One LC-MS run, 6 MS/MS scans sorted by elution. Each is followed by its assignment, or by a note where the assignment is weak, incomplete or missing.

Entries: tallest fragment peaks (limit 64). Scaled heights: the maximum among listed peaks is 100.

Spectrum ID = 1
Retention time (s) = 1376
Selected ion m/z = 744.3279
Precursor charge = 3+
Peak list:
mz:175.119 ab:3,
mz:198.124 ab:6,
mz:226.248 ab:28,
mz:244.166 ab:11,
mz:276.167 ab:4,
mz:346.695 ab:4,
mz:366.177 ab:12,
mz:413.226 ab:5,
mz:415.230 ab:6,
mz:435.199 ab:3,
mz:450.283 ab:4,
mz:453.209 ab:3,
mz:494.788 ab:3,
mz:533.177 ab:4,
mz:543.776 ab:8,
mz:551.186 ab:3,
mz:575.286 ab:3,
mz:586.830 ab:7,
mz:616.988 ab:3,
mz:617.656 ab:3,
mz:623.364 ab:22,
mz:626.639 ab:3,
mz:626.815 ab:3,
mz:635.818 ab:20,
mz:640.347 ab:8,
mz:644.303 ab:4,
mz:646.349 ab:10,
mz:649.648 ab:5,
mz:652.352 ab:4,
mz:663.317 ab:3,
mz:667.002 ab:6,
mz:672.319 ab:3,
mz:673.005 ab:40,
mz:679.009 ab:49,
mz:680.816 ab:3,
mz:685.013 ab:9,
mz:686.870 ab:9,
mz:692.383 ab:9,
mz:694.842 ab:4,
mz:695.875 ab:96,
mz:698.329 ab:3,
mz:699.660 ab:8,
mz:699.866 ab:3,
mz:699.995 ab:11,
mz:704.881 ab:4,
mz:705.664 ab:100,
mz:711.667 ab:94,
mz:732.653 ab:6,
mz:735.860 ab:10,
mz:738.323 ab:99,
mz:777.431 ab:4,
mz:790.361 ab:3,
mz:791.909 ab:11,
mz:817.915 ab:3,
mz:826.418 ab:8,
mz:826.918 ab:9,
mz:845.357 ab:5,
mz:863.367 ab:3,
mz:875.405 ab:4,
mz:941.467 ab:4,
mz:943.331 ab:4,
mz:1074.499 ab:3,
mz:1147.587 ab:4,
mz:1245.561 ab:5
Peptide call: EGS(ph)KS(ph)PSKPSPAKS(ph)PIHTR (90%)
Modified residues: phosphorylation on S3, phosphorylation on S5 and phosphorylation on S14; Calculated mass: 2229.9586 Da; Bond coverage: 11 of 18
Peak annotations: 175.119 = y1+ | 276.167 = y2+ | 346.695 = y6-H3PO4++ | 413.226 = y3+ | 494.788 = y9-H3PO4++ | 543.776 = y9++ | 551.186 = b5-H3PO4+ | 586.830 = y11-H3PO4++ | 623.364 = y5+ | 626.639 = y16+++ | 626.815 = y11-H2O++ | 635.818 = y11++ | 672.319 = b13-H3PO4++ | 692.383 = y6-H3PO4+ | 699.866 = y12++ | 711.667 = precursor-H3PO4+++ | 738.323 = precursor-H2O+++ | 790.361 = y6+ | 791.909 = y14++ | 826.418 = y15-H3PO4++ | 826.918 = y15-H3PO4++ isotope | 863.367 = b8-H3PO4+ | 875.405 = y15++ | 943.331 = b8-H2O+

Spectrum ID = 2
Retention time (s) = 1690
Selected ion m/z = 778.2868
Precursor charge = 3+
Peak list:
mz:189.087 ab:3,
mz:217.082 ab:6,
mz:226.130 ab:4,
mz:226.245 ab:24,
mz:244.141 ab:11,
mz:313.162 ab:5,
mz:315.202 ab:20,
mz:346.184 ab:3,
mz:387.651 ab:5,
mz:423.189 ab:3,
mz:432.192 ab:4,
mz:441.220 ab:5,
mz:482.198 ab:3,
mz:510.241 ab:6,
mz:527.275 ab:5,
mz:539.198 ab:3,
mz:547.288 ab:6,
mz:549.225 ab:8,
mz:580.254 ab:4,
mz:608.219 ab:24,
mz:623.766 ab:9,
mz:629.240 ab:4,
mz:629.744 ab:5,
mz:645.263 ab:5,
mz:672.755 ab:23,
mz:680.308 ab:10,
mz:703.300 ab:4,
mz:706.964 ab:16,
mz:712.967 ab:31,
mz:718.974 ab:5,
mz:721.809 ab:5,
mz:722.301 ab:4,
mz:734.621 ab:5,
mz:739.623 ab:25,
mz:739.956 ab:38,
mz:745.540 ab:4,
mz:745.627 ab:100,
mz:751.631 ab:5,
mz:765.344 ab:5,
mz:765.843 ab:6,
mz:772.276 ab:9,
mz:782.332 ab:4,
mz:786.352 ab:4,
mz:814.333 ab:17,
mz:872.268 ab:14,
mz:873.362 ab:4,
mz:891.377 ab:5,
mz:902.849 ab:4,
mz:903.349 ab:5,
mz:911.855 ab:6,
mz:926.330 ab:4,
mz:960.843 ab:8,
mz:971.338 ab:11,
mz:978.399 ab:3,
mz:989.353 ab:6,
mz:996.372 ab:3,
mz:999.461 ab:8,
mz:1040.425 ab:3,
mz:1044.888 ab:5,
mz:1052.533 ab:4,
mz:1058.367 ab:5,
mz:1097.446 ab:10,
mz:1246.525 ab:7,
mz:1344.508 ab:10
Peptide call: RSS(ph)QS(ph)PSVSC(cam)GGNSHYS(ph)PAK (85%); else RS(ph)SQS(ph)PSVSC(cam)GGNSHYS(ph)PAK (10%)
Modified residues: phosphorylation on S3, phosphorylation on S5, carbamidomethylation on C10 and phosphorylation on S17; Calculated mass: 2331.8382 Da; Bond coverage: 13 of 19
Peak annotations, taking the likeliest candidate: 226.130 = b2-H2O+ | 244.141 = b2+ | 313.162 = b3-H3PO4+ | 315.202 = y3+ | 441.220 = b4-H3PO4+ | 482.198 = y4+ | 539.198 = b4+ | 547.288 = y5-H3PO4+ | 549.225 = y10++ | 580.254 = y11-H3PO4++ | 608.219 = b5-H3PO4+ | 623.766 = y12-H3PO4++ | 629.240 = y11++ | 629.744 = y11++ isotope | 645.263 = y5+ | 672.755 = y12++ | 722.301 = y13++ | 745.627 = precursor-H3PO4+++ | 765.344 = y15-H3PO4++ | 765.843 = y15-H3PO4++ isotope | 772.276 = precursor-H2O+++ | 782.332 = y6+ | 814.333 = y15++ | 872.268 = b7-H2O+ | 891.377 = b8-H3PO4+ | 926.330 = b16++ | 960.843 = b17-H3PO4++ | 971.338 = b8-H2O+ | 978.399 = b9-H3PO4+ | 989.353 = b8+ | 996.372 = y18-H3PO4++ | 999.461 = y10-H3PO4+ | 1040.425 = y9+ | 1044.888 = b19-H3PO4++ | 1058.367 = b18++ | 1097.446 = y10+ | 1246.525 = y12-H3PO4+ | 1344.508 = y12+

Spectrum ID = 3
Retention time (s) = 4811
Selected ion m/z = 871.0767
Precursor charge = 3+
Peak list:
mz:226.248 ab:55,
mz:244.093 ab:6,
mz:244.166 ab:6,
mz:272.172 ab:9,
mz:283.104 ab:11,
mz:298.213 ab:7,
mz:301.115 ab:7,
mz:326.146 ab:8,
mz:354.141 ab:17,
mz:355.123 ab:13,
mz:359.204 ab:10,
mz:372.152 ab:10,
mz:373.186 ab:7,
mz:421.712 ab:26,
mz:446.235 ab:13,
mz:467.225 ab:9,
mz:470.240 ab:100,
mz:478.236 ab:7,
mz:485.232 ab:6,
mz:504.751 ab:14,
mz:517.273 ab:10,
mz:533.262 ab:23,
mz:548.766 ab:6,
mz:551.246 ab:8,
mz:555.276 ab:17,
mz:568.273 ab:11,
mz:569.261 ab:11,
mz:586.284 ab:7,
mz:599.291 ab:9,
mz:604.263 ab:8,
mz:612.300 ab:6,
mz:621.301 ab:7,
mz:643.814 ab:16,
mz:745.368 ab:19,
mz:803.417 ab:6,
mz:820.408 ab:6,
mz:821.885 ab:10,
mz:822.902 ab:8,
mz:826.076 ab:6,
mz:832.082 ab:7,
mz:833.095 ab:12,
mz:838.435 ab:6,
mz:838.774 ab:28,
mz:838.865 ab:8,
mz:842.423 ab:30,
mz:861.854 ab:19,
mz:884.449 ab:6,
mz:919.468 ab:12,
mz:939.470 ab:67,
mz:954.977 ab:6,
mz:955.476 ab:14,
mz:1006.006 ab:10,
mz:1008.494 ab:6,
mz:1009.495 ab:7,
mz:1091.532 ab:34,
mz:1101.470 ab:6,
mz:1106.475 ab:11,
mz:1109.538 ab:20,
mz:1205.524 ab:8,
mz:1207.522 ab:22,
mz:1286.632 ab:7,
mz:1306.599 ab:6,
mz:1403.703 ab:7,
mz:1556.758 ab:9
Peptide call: ENGALTAATTTTTAVTS(ph)PPPMASSPR via the M+1 peak (99%)
Modified residues: phosphorylation on S17; Calculated mass: 2609.2044 Da; Bond coverage: 15 of 25
Peak annotations: 244.093 = b2+ | 272.172 = y2+ | 283.104 = b3-H2O+ | 301.115 = b3+ | 354.141 = b4-H2O+ | 355.123 = b4-NH3+ | 359.204 = y3+ | 372.152 = b4+ | 373.186 = y7++ | 421.712 = y8++ | 446.235 = y4+ | 467.225 = b5-H2O+ | 470.240 = y9++ | 485.232 = b5+ | 504.751 = y10-H3PO4++ | 517.273 = y5+ | 555.276 = y11-H3PO4++ | 568.273 = b6-H2O+ | 569.261 = b6-NH3+ | 586.284 = b6+ | 604.263 = y11++ | 745.368 = y7+ | 842.423 = y8+ | 939.470 = y9+ | 1008.494 = y10-H3PO4+ | 1009.495 = y10-H3PO4+ isotope | 1106.475 = y10+ | 1109.538 = y11-H3PO4+ | 1207.522 = y11+ | 1286.632 = b14-H2O+ | 1306.599 = y12+ | 1403.703 = b15+

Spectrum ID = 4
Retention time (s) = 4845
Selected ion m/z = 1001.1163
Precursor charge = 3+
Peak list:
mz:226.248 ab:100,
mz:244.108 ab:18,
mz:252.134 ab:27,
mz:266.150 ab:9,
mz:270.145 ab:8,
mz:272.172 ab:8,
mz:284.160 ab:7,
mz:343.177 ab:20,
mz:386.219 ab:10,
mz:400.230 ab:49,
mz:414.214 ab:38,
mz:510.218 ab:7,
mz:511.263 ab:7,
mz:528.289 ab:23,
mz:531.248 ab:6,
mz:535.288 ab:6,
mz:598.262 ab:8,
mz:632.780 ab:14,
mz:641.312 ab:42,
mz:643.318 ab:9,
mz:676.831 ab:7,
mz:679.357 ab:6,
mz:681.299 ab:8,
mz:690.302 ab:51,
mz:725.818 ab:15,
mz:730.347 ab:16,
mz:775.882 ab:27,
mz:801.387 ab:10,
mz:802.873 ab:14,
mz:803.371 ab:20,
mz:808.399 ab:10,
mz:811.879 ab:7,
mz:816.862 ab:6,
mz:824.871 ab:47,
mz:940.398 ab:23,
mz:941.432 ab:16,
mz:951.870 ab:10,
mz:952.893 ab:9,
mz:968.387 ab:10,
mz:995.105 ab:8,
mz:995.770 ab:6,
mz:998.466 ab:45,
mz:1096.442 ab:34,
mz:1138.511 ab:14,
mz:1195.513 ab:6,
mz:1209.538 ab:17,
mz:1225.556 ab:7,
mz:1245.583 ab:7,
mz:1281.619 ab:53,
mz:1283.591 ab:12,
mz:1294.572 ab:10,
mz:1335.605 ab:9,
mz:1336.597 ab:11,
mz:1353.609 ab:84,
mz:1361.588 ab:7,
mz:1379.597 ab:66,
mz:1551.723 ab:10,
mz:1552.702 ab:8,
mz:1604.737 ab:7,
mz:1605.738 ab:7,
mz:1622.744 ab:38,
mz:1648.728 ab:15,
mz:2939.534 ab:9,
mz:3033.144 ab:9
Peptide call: WGVAPPAEN(deam)GSASGAPTAPSVGAS(ph)ASDQPQR (90%)
Modified residues: deamidation on N9 and phosphorylation on S24; Calculated mass: 3000.3251 Da; Bond coverage: 19 of 30
Peak annotations: 244.108 = b2+ | 252.134 = int(APT-H2O) | 266.150 = int(APP) | 270.145 = int(APT) | 284.160 = int(PSV) | 343.177 = b3+ | 386.219 = a4+ | 400.230 = y3+ | 414.214 = b4+ | 510.218 = int(PPAEN(deam)) | 511.263 = b5+ | 528.289 = y4+ | 598.262 = y11++ | 641.312 = y13-H3PO4++ | 643.318 = y5+ | 676.831 = y14-H3PO4++ | 679.357 = b7+ | 681.299 = y13-H2O++ | 690.302 = y13++ | 725.818 = y14++ | 730.347 = y6+ | 775.882 = y16-H3PO4++ | 801.387 = y7+ | 808.399 = b8+ | 824.871 = y16++ | 968.387 = y8+ | 995.105 = precursor-H2O+++ | 998.466 = y10-H3PO4+ | 1096.442 = y10+ | 1138.511 = b12+ | 1195.513 = y11+ | 1225.556 = b13+ | 1245.583 = y27-H3PO4++ | 1281.619 = y13-H3PO4+ | 1294.572 = y27++ | 1335.605 = b15-H2O+ | 1336.597 = b15-H2O+ isotope | 1353.609 = b15+ | 1361.588 = y13-H2O+ | 1379.597 = y13+ | 1604.737 = b18-H2O+ | 1605.738 = b18-H2O+ isotope | 1622.744 = b18+ | 1648.728 = y16+

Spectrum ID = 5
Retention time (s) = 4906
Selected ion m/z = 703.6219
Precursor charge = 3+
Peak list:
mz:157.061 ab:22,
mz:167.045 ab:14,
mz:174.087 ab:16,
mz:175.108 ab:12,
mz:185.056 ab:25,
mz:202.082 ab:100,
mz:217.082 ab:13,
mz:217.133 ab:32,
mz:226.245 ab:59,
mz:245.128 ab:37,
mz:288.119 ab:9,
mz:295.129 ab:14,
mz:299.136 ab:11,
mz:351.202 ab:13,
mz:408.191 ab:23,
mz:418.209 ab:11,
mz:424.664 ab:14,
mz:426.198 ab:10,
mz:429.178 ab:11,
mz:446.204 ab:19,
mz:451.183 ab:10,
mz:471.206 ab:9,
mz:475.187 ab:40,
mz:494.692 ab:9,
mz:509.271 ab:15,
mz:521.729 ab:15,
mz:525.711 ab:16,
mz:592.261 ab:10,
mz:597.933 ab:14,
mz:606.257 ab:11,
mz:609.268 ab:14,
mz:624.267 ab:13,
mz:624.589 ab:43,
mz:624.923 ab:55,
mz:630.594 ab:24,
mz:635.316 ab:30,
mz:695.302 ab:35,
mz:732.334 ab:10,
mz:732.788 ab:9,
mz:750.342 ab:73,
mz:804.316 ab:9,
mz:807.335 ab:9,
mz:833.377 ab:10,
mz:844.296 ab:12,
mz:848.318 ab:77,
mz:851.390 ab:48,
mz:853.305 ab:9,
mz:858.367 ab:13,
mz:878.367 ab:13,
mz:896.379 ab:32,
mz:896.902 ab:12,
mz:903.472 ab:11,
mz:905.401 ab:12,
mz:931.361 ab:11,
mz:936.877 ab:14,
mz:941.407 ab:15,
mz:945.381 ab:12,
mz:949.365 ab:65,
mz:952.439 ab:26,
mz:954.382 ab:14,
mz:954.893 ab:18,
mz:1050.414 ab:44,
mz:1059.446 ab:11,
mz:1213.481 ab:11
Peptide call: SNPFYSEAYTTN(deam)GS(ph)GTGFK (90%)
Modified residues: deamidation on N12 and phosphorylation on S14; Calculated mass: 2107.8412 Da; Bond coverage: 10 of 18
Peak annotations: 174.087 = a2+ | 185.056 = b2-NH3+ | 202.082 = b2+ | 217.082 = int(SE) | 217.133 = int(PF-CO) | 245.128 = int(PF) | 288.119 = int(SEA) | 299.136 = b3+ | 351.202 = y3+ | 408.191 = int(PFY) | 418.209 = a4+ | 424.664 = y8++ | 426.198 = y9-H3PO4++ | 429.178 = b4-NH3+ | 446.204 = b4+ | 451.183 = int(YSEA) | 475.187 = y9++ | 509.271 = y5+ | 525.711 = y10++ | 609.268 = b5+ | 624.267 = int(PFYSE) | 635.316 = y7-H3PO4+ | 695.302 = int(PFYSEA) | 750.342 = y8-H3PO4+ | 807.335 = b7-H2O+ | 848.318 = y8+ | 851.390 = y9-H3PO4+ | 878.367 = b8-H2O+ | 896.379 = b8+ | 905.401 = y17-H3PO4++ | 931.361 = y9-H2O+ | 945.381 = y17-H2O++ | 949.365 = y9+ | 952.439 = y10-H3PO4+ | 954.382 = y17++ | 1050.414 = y10+ | 1059.446 = b9+ | 1213.481 = y11+

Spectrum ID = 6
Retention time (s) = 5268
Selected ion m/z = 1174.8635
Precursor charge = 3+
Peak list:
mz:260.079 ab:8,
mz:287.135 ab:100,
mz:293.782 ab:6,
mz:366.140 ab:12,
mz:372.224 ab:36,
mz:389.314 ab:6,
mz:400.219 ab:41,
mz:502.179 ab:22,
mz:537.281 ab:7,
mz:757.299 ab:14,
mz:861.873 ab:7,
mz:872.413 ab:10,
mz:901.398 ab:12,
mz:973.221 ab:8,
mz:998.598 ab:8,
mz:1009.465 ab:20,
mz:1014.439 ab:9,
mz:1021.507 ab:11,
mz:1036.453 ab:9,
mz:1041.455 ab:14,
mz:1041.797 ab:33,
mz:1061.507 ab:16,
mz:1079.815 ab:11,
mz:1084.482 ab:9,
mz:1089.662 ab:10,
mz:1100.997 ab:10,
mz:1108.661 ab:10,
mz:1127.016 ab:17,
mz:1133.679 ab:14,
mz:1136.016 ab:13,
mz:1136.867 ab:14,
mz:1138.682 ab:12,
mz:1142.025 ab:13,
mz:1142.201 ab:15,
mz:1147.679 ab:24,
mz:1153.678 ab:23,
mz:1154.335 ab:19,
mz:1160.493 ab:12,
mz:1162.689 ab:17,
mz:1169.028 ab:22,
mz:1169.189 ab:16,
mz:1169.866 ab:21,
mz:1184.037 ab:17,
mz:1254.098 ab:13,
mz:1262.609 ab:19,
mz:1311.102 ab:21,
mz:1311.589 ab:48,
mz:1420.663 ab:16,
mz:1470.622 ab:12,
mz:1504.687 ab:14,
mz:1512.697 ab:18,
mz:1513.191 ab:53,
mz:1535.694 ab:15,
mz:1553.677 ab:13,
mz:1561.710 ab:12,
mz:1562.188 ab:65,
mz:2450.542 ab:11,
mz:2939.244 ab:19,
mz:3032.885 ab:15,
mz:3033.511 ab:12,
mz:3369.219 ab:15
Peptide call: TANLPSSDDPS(ph)APNKPESVN(deam)GDQVDQEIQNFK (60%)
Peak annotations: 287.135 = b3+ | 372.224 = a4+ | 400.219 = b4+ | 502.179 = int(PSSDD) | 901.398 = b9+ | 1021.507 = y8+ | 1142.201 = precursor-H3PO4+++ | 1169.189 = precursor-NH3+++ | 1262.609 = y23-H3PO4++ | 1311.589 = y23++ | 1420.663 = y12+ | 1513.191 = y28-H3PO4++ | 1535.694 = y13+ | 1553.677 = y28-NH3++ | 1562.188 = y28++ | 2939.244 = y26+

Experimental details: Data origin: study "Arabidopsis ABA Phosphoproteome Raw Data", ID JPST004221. Sample source (organism): Arabidopsis thaliana. The sample: strain: Col-0; genotype: wild type; material: root; treatment: abscisic acid (ABA); dose: 50 µM; time: 0 min; extract: phosphopeptide enrichment (HAMMOC). The peptides come from proteins digested with trypsin. Spectra were acquired by HCD fragmentation; the instrument was Q Exactive.